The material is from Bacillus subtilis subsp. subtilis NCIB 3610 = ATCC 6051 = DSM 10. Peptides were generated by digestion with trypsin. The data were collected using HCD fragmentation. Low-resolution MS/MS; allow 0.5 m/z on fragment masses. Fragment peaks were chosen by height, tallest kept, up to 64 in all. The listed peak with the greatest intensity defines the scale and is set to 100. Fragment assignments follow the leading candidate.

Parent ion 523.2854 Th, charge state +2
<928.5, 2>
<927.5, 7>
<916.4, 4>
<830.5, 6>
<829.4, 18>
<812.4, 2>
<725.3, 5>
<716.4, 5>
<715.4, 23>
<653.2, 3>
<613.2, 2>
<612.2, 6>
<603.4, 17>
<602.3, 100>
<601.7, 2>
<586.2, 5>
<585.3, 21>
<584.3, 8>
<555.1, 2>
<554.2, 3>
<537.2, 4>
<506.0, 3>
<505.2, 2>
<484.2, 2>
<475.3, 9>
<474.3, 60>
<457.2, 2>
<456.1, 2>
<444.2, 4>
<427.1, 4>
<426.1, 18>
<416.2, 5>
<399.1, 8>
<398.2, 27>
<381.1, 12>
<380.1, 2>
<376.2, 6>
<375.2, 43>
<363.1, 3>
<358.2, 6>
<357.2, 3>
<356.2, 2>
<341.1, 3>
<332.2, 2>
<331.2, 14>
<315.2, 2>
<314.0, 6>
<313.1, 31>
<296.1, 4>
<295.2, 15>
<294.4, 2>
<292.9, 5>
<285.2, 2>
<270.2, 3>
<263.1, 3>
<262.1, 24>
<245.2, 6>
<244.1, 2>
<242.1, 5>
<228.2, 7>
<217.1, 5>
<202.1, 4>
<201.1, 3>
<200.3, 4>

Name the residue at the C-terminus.
It is arginine (R).

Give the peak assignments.
y2 +SR = 262.1 | y3 +L = 375.2 | y4 +V = 474.3 | y5 +Q = 602.3 | y6 +I = 715.4 | y7 +N = 829.4 | b2 +ES = 217.1 | b3 +N = 331.2 | b4 +I = 444.2 | y2-H2O = 244.1 | y2-NH3 = 245.2 | y3-H2O = 357.2 | y5-H2O = 584.3 | y5-NH3 = 585.3 | b3-H2O = 313.1 | b4-H2O = 426.1 | b5-H2O = 554.2 | a4 = 416.2 | y3 M+1 = 376.2 | y4 M+1 = 475.3 | y5-NH3 M+1 = 586.2 | y5 M+1 = 603.4 | y6 M+1 = 716.4 | y7 M+1 = 830.5

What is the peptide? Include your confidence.
ESNIQVLSR
Confidence in the match: 99%

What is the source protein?
Alpha-acetolactate decarboxylase (alsD, Q04777), residues 4 to 12.

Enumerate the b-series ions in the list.
b2, b3 and b4.